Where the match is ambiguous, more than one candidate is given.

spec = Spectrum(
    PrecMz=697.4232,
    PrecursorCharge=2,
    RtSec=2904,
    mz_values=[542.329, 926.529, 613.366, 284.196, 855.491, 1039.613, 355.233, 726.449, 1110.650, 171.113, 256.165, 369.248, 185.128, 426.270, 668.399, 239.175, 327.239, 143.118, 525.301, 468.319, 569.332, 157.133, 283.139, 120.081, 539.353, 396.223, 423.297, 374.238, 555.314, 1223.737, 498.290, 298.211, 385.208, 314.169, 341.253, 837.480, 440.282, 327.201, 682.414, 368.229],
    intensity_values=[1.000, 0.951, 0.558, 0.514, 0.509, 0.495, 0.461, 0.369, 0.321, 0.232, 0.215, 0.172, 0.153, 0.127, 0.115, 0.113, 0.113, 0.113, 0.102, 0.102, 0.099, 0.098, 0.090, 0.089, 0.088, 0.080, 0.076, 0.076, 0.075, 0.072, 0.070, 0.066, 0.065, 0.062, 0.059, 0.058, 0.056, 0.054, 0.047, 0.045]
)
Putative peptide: VALALAELAPANLK
Match probability: 99%
Other contenders: none found
Modified residues: none | Chemical formula: C64H112N16O18 | Backbone bonds with an ion: 9 of 13
Ions assigned: 374.238 (y3 +NLK); 542.329 (y5 +PA); 613.366 (y6 +A); 726.449 (y7 +L); 855.491 (y8 +E); 926.529 (y9 +A); 1039.613 (y10 +L); 1110.650 (y11 +A); 1223.737 (y12 +L); 171.113 (b2 +VA); 284.196 (b3 +L); 355.233 (b4 +A); 468.319 (b5 +L); 539.353 (b6 +A); 668.399 (b7 +E); 525.301 (y5-NH3); 837.480 (y8-H2O); 143.118 (a2); 327.239 (a4); 157.133 (int(AL-CO)); 185.128 (int(AL)); 256.165 (int(ALA)); 283.139 (int(PAN)); 298.211 (int(LAL)); 314.169 (int(LAE)); 369.248 (int(ALAL)); 385.208 (int(ALAE)); 396.223 (int(PANL))

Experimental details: enzyme=trypsin. Which instrument and fragmentation? LTQ Orbitrap Elite and HCD.